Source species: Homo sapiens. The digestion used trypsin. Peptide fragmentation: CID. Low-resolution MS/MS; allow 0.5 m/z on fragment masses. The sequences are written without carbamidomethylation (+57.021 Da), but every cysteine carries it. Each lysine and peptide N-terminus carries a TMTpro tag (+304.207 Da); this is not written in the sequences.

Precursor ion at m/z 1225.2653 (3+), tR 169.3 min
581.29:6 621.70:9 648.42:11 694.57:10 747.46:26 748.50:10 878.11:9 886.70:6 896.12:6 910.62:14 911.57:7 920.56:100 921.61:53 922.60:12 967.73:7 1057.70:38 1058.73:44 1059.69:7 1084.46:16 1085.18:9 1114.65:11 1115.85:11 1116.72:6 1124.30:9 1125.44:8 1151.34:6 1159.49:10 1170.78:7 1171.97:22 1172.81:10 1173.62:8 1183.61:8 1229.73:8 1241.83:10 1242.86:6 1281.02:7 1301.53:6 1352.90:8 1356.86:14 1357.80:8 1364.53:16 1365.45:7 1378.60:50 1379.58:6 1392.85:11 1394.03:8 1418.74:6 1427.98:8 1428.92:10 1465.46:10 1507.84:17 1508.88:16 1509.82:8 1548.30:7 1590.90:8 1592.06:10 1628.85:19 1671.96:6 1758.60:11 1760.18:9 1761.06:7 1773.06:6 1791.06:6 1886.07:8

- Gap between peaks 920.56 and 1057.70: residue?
  A gap of 137.14 fits histidine (H), residue mass 137.06.

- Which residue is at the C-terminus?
  Residue: arginine (R).

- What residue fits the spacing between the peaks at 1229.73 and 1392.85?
  The residue matching the gap of 163.12 is tyrosine (Y), residue mass 163.06.

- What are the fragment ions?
  694.57 -> y6, 920.56 -> y8 +PE, 1057.70 -> y9 +H, 1170.78 -> y10 +L, 1241.83 -> y11 +A, 621.70 -> y11++, 1356.86 -> y12 +D, 1427.98 -> y13 +A, 1590.90 -> y14 +Y, 1084.46 -> y19++, 1281.02 -> y22++ +DYD, 648.42 -> b3 +DVE, 747.46 -> b4 +V, 910.62 -> b5 +Y, 967.73 -> b6 +G, 1114.65 -> b7 +F, 1229.73 -> b8 +D, 1392.85 -> b9 +Y, 1507.84 -> b10 +D, 1124.30 -> b16++, 1159.49 -> b17++ +A, 1773.06 -> y16-NH3, 1886.07 -> y17-NH3, 748.50 -> b4 isotope, 911.57 -> b5 isotope, 921.61 -> y8 isotope, 1242.86 -> y11 isotope, 1357.80 -> y12 isotope, 1394.03 -> b9 isotope, 1508.88 -> b10 isotope

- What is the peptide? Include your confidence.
  DVEVYGFDYDYTLAQYADALHPEIFSTAR
Est. probability: 99%

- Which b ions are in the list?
  b3, b4, b5, b6, b7, b8, b9, b10, b16 and b17.

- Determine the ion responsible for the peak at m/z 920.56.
  You are looking at y8 at m/z 920.56, which corresponds to the last 8 residues (PEIFSTAR), charge 1+.